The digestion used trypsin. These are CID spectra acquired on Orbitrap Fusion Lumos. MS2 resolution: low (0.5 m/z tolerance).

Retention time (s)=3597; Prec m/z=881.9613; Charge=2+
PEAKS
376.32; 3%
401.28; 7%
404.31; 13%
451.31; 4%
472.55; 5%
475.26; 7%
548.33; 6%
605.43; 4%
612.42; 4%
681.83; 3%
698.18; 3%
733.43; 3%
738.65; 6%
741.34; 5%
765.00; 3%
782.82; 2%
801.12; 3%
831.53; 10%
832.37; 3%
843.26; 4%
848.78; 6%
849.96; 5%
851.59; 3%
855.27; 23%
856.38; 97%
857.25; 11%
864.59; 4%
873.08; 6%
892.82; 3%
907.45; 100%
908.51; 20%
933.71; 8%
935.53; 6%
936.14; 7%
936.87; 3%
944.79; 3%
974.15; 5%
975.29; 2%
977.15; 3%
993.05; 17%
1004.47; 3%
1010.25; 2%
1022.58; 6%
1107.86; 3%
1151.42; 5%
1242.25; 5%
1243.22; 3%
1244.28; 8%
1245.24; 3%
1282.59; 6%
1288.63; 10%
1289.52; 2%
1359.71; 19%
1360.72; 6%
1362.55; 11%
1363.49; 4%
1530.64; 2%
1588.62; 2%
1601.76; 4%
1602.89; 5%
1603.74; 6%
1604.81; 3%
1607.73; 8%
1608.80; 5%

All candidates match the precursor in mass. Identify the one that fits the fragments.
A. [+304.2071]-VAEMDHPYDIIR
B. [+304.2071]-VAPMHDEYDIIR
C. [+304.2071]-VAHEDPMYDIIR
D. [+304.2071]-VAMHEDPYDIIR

Chosen: C ([+304.2071]-VAHEDPMYDIIR). Count of matched b and y ions: 10 for A, 9 for B, 15 for C and 9 for D.

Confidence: 99%
Assignments: 376.32 [a1], 401.28 [y3], 404.31 [b1], 475.26 [b2], 612.42 [b3], 741.34 [b4], 856.38 [b5], 857.25 [b5 isotope], 873.08 [prec-H2O^2], 907.45 [y7], 908.51 [y7 isotope], 935.53 [b6-H2O], 1004.47 [y8-H2O], 1022.58 [y8], 1151.42 [y9], 1288.63 [y10], 1289.52 [y10 isotope], 1359.71 [y11], 1360.72 [y11 isotope], 1362.55 [b9], 1363.49 [b9 isotope], 1588.62 [b11]